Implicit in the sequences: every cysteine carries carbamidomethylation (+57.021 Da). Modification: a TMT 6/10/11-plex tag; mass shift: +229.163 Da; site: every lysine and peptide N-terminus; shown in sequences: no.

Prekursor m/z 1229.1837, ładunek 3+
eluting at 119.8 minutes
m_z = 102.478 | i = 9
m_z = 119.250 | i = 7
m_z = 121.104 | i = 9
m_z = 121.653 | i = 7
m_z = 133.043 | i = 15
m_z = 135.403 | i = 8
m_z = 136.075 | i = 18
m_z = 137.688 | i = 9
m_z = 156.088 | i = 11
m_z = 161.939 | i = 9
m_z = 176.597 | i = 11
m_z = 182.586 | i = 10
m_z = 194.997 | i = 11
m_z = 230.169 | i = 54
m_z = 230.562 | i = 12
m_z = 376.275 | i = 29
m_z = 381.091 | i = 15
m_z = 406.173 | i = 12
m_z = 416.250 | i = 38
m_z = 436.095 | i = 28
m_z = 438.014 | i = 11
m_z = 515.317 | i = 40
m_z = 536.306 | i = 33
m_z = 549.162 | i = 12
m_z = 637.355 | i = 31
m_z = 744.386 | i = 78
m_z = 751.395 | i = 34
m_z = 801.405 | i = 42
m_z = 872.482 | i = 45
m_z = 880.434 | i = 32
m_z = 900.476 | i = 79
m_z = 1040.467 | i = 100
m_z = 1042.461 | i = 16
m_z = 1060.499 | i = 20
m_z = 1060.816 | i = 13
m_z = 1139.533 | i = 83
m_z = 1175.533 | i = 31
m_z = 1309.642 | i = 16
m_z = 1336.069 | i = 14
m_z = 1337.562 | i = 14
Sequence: WVNDGVCDCCDGTDEYNSGIVCENTCK (very high)
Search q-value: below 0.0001; From protein: Glucosidase 2 subunit beta (PRKCSH, A0ABI7ZR54); Protein positions: 90-116; Precursor neutral mass: 3684.529 Da
Identified fragments:
m_z = 102.478 | i = 9 | id = ?
m_z = 119.250 | i = 7 | id = ?
m_z = 121.104 | i = 9 | id = ?
m_z = 121.653 | i = 7 | id = ?
m_z = 133.043 | i = 15 | id = C(cam) immonium
m_z = 135.403 | i = 8 | id = ?
m_z = 136.075 | i = 18 | id = Y immonium
m_z = 137.688 | i = 9 | id = ?
m_z = 156.088 | i = 11 | id = ?
m_z = 161.939 | i = 9 | id = ?
m_z = 176.597 | i = 11 | id = ?
m_z = 182.586 | i = 10 | id = ?
m_z = 194.997 | i = 11 | id = ?
m_z = 230.169 | i = 54 | id = intact tag
m_z = 230.562 | i = 12 | id = ?
m_z = 376.275 | i = 29 | id = y1
m_z = 381.091 | i = 15 | id = ?
m_z = 406.173 | i = 12 | id = ?
m_z = 416.250 | i = 38 | id = b1
m_z = 436.095 | i = 28 | id = int(CDC)
m_z = 438.014 | i = 11 | id = ?
m_z = 515.317 | i = 40 | id = b2
m_z = 536.306 | i = 33 | id = y2
m_z = 549.162 | i = 12 | id = ?
m_z = 637.355 | i = 31 | id = y3
m_z = 744.386 | i = 78 | id = b4
m_z = 751.395 | i = 34 | id = y4
m_z = 801.405 | i = 42 | id = b5
m_z = 872.482 | i = 45 | id = a6
m_z = 880.434 | i = 32 | id = y5
m_z = 900.476 | i = 79 | id = b6
m_z = 1040.467 | i = 100 | id = y6
m_z = 1042.461 | i = 16 | id = ?
m_z = 1060.499 | i = 20 | id = b7
m_z = 1060.816 | i = 13 | id = ?
m_z = 1139.533 | i = 83 | id = y7
m_z = 1175.533 | i = 31 | id = b8
m_z = 1309.642 | i = 16 | id = y9
m_z = 1336.069 | i = 14 | id = ?
m_z = 1337.562 | i = 14 | id = ?

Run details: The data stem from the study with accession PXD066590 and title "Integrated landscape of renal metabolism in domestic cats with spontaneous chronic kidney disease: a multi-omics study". Sample organism: Felis catus. Sample conditions: material: kidney cortex. Peptides were generated by digestion with trypsin. Data were collected on Orbitrap Fusion Lumos.